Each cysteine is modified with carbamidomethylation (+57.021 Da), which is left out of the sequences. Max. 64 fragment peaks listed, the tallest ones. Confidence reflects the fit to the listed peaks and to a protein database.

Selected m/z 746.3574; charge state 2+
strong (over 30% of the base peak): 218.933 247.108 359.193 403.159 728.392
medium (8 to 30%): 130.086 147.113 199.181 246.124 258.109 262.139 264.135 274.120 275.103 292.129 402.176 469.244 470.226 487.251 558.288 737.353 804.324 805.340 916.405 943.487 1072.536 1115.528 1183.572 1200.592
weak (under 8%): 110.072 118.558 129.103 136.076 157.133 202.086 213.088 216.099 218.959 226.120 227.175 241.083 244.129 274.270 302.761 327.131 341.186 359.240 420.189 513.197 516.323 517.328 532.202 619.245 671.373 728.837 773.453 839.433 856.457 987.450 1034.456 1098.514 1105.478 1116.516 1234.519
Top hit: QYQESQGLAQPDK (prob. 99%)
Mods: none
Theoretical neutral mass: 1490.7001 Da
Explained intensity: 70%
Cleavages seen: 11 of 12
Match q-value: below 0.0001
From protein: Elongation factor G, mitochondrial (mEFG1, Q9VM33)
Protein positions: 728-740
Taxon: Drosophila melanogaster
Observed mass: 1490.700 Da
Labelled peaks: y1 +K 147.113; y2 +D 262.139; y3 +P 359.193; y4 +Q 487.251; y5 +A 558.288; y6 +L 671.373; y7 +G 728.392; y8 +Q 856.457; y9 +S 943.487; y10 +E 1072.536; y11 +Q 1200.592; b2 +QY 292.129; b3 +Q 420.189; y1-18 129.103; y1-17 130.086; y2-18 244.129; y3-18 341.186; y4-18 469.244; y4-17 470.226; y8-17 839.433; y11-17 1183.572; b2-18 274.120; b2-17 275.103; b3-18 402.176; b3-17 403.159; b4-17 532.202; b7-17 804.324; b9-18 987.450; a2 264.135; precursor-18^2 737.353; int PD 213.088; int SQ 216.099; int QP 226.120; int QE 258.109; immonium Y 136.076

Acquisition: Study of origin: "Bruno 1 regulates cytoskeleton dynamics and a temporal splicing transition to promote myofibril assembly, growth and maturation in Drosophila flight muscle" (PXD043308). The sample under study is from Drosophila melanogaster. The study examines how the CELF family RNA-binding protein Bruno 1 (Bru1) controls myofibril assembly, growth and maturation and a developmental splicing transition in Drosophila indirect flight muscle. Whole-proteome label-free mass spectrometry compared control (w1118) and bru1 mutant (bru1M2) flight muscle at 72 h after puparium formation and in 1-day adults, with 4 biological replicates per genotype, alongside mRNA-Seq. Conditions of this sample: material: flight muscle. Proteolysis was carried out with trypsin. The spectra come from Q Exactive HF, and fragmentation was by HCD.